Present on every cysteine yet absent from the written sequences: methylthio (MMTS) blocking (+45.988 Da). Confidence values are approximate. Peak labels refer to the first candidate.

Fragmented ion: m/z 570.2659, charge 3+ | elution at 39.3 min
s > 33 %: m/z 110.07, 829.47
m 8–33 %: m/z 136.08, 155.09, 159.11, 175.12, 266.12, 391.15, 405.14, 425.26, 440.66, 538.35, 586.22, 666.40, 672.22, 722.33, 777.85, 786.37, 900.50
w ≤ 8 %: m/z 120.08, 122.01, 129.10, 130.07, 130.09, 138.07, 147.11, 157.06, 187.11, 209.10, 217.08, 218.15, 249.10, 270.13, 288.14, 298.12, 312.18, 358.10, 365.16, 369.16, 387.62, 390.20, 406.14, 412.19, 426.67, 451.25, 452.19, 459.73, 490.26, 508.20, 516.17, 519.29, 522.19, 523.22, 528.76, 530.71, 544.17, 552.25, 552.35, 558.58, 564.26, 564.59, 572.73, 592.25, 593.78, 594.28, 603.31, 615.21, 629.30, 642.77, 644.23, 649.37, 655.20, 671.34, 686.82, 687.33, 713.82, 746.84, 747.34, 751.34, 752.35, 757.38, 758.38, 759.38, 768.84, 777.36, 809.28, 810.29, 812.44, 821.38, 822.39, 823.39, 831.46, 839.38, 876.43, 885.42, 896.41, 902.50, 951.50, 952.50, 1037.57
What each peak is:
* 175.12 = y1 +R
* 312.18 = y2 +H
* 425.26 = y3 +I
* 538.35 = y4 +I
* 666.40 = y5 +Q
* 829.47 = y6 +Y
* 900.50 = y7 +A
* 1037.57 = y8 +H
* 519.29 = y8++
* 593.78 = y9++ +C
* 629.30 = y10++ +A
* 686.82 = y11++ +D
* 722.33 = y12++ +A
* 786.37 = y13++ +Q
* 266.12 = b2 +HQ
* 452.19 = b4 +AD
* 523.22 = b5 +A
* 672.22 = b6 +C
* 809.28 = b7 +H
* 405.14 = b7++
* 440.66 = b8++ +A
* 522.19 = b9++ +Y
* 586.22 = b10++ +Q
* 642.77 = b11++ +I
* 649.37 = y5-NH3
* 812.44 = y6-NH3
* 713.82 = y12-NH3++
* 777.36 = y13-H2O++
* 777.85 = y13-NH3++
* 249.10 = b2-NH3
* 655.20 = b6-NH3
* 644.23 = a6
* 564.26 = prec-H2O+++
* 564.59 = prec-NH3+++
* 209.10 = internal-HA
* 358.10 = internal-ACH
* 110.07 = Imm-H
* 136.08 = Imm-Y
* 594.28 = y9++ 13C
Top hit: HQADACHAYQIIHR
Confidence: 0.99
Other possibilities: none found
Modified residues: only the fixed ones | Molecular formula: C72H109N25O20S2 | Calculated mass: 1707.7722 Da | Explained intensity: 70% | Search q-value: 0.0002 | Source protein: Legumain (Lgmn, Q9R0J8) | Measured neutral mass: 1707.776 Da

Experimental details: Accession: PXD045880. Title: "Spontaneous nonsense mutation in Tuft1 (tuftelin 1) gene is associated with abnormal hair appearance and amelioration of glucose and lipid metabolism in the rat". The sample was sourced from Rattus norvegicus. Digestion of the proteins employed trypsin. Tandem mass spectra were obtained on Orbitrap Exploris 480 by means of HCD fragmentation.